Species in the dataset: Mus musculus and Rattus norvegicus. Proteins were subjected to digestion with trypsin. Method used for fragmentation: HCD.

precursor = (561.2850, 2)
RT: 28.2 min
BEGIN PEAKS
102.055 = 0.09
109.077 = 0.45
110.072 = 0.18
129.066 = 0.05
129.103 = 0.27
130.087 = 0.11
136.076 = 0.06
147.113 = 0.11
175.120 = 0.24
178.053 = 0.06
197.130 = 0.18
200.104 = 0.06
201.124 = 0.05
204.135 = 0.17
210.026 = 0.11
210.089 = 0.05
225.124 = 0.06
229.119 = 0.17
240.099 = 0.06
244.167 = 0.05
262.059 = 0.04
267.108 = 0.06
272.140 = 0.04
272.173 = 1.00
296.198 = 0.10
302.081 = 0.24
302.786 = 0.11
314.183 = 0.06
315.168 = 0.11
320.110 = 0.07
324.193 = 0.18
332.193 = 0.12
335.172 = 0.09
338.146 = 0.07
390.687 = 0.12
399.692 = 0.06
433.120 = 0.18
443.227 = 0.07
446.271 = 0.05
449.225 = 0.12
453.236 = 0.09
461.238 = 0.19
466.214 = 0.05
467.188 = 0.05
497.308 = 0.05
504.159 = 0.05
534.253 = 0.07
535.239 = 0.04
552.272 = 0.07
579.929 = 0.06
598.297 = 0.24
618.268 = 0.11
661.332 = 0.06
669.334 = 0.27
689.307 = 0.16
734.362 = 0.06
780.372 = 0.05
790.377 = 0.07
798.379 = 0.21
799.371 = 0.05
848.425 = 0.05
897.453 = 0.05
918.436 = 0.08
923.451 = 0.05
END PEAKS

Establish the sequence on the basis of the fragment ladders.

Precursor record: m/z 561.2850 | charge 2+ | neutral mass 1120.555 Da.

y ladder from the C-terminus, baseline water + proton = 19.018:
y1 147.113: +128.095 = K
y2 204.135: +57.022 = G
y3 332.193: +128.058 = Q
y4 461.238: +129.045 = E
y5 598.297: +137.059 = H
y6 669.334: +71.037 = A
y7 798.379: +129.045 = E
y8 897.453: +99.074 = V
Taking the last y ion from MH+ leaves 224.11 = a gap that could be H + S

The b series goes from the N-terminus, and its starting value is a proton (1.007):
b(n) 225.124: +224.117 = residues left unassigned
b(n) 324.193: +99.069 = V
b(n) 453.236: +129.043 = E
b(n) 661.332: +208.096 = a gap that could be A + H
b(n) 790.377: +129.045 = E
b(n) 918.436: +128.059 = Q
Going from the last b ion to the whole peptide (MH+ minus water): 185.12 = a gap that could be G + K

Together the steps give [gap 224.117]VEAHEQGK, with each open stretch written as its mass.

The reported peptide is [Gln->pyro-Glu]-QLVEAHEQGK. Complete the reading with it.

The gap of 224.117 is [Gln->pyro-Glu]-QL, calculated 224.116.
The whole peptide comes to 1120.551 Da, against 1120.555 measured.

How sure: 99%
Fragment ions: 102.055 E immonium, 110.072 H immonium, 129.103 y_1-H2O, 130.087 y_1-NH3, 147.113 y_1, 197.130 a_2, 201.124 VE-CO internal, 204.135 y_2, 225.124 b_2, 229.119 VE internal, 267.108 HE internal, 296.198 a_3, 314.183 y_3-H2O, 315.168 y_3-NH3, 324.193 b_3, 332.193 y_3, 335.172 y_6(2+), 338.146 EAH internal, 390.687 y_7-H2O(2+), 399.692 y_7(2+), 443.227 y_4-H2O, 449.225 y_8(2+), 453.236 b_4, 461.238 y_4, 467.188 EAHE internal, 598.297 y_5, 661.332 b_6, 669.334 y_6, 780.372 y_7-H2O, 790.377 b_7, 798.379 y_7, 897.453 y_8, 918.436 b_8